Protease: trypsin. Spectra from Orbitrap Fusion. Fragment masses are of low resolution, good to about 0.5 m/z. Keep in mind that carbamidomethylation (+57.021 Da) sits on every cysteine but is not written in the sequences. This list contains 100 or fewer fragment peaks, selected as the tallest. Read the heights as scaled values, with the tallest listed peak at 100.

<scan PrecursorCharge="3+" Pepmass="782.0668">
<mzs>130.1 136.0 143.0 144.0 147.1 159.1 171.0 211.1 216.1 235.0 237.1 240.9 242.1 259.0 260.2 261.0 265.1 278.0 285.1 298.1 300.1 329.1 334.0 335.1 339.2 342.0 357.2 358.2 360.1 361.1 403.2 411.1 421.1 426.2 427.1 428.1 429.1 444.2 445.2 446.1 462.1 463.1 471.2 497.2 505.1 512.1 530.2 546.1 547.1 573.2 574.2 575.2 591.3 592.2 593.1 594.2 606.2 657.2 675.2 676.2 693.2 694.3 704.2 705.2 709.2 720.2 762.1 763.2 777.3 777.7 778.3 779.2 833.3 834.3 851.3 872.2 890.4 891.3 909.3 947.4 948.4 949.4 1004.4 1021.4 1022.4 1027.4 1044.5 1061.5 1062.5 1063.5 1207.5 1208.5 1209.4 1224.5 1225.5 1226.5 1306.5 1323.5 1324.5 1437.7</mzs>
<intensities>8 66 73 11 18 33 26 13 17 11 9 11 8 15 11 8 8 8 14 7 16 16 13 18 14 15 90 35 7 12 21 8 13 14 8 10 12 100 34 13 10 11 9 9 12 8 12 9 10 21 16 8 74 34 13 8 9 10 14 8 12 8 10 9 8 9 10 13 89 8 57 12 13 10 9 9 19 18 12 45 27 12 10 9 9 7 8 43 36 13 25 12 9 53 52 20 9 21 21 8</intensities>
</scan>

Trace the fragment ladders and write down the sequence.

Converting the precursor at m/z 782.0668 (3+) to neutral mass gives 2343.179 Da.

We read the y series from the C-terminus, starting from water plus a proton (19.018):
y1 147.1: +128.1 = K/Q
y3 357.2: +210.1 = tentatively L/I + P, order unknown
y4 444.2: +87.0 = S
y5 591.3: +147.1 = F
y6 777.3: +186.0 = W
y7 890.4: +113.1 = L/I
y8 947.4: +57.0 = G
y9 1061.5: +114.1 = N
y10 1224.5: +163.0 = Y
y11 1323.5: +99.0 = V
The last y ion falls 1020.7 short of MH+, which corresponds to an unread stretch

b-ion series, N-terminus onward, starting at 1.007 (a proton):
b2 171.0: +170.0 = tentatively A + V, or G + L/I, order unknown
b3 300.1: +129.1 = E
b4 429.1: +129.0 = E
b5 530.2: +101.1 = T
b6 693.2: +163.0 = Y
b? 1021.4: +328.2 = an unread stretch

Combined: {170.0}EETY{328.2}VYNGLWFS{210.1}(K/Q). These steps give only the mass of each gap. Mass does not tell L from I, so L stands for either.

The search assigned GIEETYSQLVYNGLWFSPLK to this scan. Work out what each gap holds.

170.0: GI, 170.106 by calculation
328.2: SQL, 328.175 by calculation
210.1: PL, 210.137 by calculation
Its calculated mass is 2343.179 Da, and the precursor gives 2343.179.

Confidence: 0.99
Annotation: 444.2 y4, 357.2 y3, 777.3 y6, 591.3 y5, 143.0 a2, 136.0 immonium Y, 1224.5 y10, 947.4 y8, 1061.5 y9, 1062.5 y9+i, 445.2 y4+i, 592.2 y5+i, 159.1 immonium W, 948.4 y8+i, 171.0 b2, 1324.5 y11+i, 1323.5 y11, 573.2 y5-H2O, 890.4 y7, 147.1 y1, 300.1 b3, 426.2 y4-H2O, 339.2 y3-H2O, 675.2 b6-H2O, 429.1 b4, 693.2 b6, 530.2 b5, 1004.4 b9-NH3, 1021.4 b9, 1044.5 y9-NH3, 1437.7 b13-NH3, 411.1 b4-H2O, 512.1 b5-H2O, 676.2 b6-H2O+i